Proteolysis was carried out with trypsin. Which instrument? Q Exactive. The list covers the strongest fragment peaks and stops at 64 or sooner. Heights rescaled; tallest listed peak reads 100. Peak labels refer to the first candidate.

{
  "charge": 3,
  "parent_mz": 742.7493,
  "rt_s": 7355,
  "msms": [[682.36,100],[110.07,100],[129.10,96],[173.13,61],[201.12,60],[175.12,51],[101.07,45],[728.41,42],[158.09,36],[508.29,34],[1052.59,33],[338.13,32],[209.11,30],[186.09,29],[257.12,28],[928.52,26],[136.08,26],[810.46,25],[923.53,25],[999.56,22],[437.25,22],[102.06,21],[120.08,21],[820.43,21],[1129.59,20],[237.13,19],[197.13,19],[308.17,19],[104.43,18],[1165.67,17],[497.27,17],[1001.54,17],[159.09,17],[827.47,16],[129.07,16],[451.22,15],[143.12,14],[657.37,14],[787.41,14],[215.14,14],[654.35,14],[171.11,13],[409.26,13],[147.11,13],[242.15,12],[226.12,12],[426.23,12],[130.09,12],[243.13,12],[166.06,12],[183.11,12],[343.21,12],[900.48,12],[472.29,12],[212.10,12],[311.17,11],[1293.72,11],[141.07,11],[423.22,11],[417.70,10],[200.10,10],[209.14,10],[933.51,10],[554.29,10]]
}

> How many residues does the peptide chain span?
Its length is 20 residues.

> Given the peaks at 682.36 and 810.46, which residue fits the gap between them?
Observed difference: 128.10. Matching residue: lysine (K). Residue mass: 128.09.

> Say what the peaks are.
682.36: y6
110.07: imm H
173.13: a2
201.12: b2
175.12: y1
101.07: imm Q
158.09: y1-NH3
508.29: b5
1052.59: y9
810.46: y7
923.53: y8
437.25: b4
102.06: imm E
820.43: b8
237.13: internal VH
308.17: internal VHA
1165.67: y10
215.14: internal IE-CO
409.26: a4
242.15: internal QL
226.12: internal QP
426.23: internal PSQL
243.13: internal IE
183.11: b2-H2O
343.21: y3
212.10: internal PN
1293.72: y11
209.14: internal VH-CO
933.51: b9
554.29: internal PSQLQ

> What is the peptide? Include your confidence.
1. TVVHAPSQLQIELKPNQPAR (very high)

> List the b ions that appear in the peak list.
b2, b4, b5, b8 and b9.

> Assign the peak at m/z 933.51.
Assignment for m/z 933.51: b9, i.e. the first 9 residues (TVVHAPSQL), charge 1+.

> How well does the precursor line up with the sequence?
-0.9 ppm, based on a calculated m/z of 742.7500.